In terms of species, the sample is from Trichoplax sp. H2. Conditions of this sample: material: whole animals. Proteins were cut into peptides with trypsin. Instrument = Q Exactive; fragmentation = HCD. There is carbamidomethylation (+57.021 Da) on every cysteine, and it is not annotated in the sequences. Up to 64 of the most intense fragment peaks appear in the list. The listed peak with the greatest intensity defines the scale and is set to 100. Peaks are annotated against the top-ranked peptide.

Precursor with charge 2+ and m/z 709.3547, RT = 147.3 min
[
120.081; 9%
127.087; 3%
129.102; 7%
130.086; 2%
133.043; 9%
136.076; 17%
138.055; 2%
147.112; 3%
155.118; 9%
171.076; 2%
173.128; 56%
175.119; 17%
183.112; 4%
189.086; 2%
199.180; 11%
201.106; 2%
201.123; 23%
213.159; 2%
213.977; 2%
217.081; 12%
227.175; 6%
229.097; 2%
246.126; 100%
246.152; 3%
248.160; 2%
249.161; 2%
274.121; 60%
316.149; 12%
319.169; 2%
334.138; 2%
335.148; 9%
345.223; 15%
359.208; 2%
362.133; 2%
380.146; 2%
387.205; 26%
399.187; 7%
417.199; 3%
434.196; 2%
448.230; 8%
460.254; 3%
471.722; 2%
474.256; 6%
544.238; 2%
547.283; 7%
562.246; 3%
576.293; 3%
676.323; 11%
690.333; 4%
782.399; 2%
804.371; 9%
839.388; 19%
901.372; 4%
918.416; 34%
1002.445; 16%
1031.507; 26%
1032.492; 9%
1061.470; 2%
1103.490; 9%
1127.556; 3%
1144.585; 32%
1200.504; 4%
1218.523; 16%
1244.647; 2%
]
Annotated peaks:
246.126,a2
274.121,b2
918.416,y7
1144.585,y9
1031.507,y8
387.205,b3
175.119,y1
199.180,int(IL-CO)
133.043,a1
335.148,y2
804.371,y6
448.230,y3
227.175,int(IL)
690.333,y5
1127.556,y9-NH3
576.293,y4
359.208,a3
Candidates, best first:
1. CILLNNNQLCR (0.99)
Chemical formula: C57H100N20O18S2
Theoretical neutral mass: 1416.6966 Da
Precursor mass error: -1.2 ppm
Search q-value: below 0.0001
Protein match: U2A'/phosphoprotein 32 family A C-terminal domain-containing protein (TRIADDRAFT_28604, B3S3U5)